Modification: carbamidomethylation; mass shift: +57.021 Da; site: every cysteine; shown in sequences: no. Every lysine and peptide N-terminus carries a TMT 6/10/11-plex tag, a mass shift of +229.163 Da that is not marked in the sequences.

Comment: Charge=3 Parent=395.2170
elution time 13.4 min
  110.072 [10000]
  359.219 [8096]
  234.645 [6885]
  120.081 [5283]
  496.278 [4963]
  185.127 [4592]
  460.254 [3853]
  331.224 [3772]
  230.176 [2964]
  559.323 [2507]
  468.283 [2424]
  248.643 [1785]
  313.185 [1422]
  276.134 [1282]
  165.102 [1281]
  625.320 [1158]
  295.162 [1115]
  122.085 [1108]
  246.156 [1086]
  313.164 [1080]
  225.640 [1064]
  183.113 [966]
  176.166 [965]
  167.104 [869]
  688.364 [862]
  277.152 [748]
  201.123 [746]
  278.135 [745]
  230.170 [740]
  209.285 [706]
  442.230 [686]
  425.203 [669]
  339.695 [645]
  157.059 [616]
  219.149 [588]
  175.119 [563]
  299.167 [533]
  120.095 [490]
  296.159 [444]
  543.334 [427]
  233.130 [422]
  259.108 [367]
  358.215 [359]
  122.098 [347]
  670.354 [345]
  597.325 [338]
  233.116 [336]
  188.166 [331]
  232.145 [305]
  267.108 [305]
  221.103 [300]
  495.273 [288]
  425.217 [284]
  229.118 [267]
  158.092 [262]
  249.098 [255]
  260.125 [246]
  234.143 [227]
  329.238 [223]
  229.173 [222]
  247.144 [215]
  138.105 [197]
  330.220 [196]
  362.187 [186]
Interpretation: EHRELDR
Confidence: 45%
Close rivals: EHDLERR (prob. 10%)
Different peptides fit this precursor.
Peak annotations, taking the likeliest candidate: immonium H 110.072, y(1)-NH3 158.092, y(1) 175.119, b(2)++ 248.643, a(1) 331.224, b(1) 359.219, a(2) 468.283, b(2) 496.278, y(5)-H2O 670.354, y(5) 688.364

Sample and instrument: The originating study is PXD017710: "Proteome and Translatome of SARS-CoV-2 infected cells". The sample is from Homo sapiens. The sample: run type: fraction series; material: cells; fraction: 2. Enzyme: trypsin. Spectra from Q Exactive HF, fragmentation method HCD.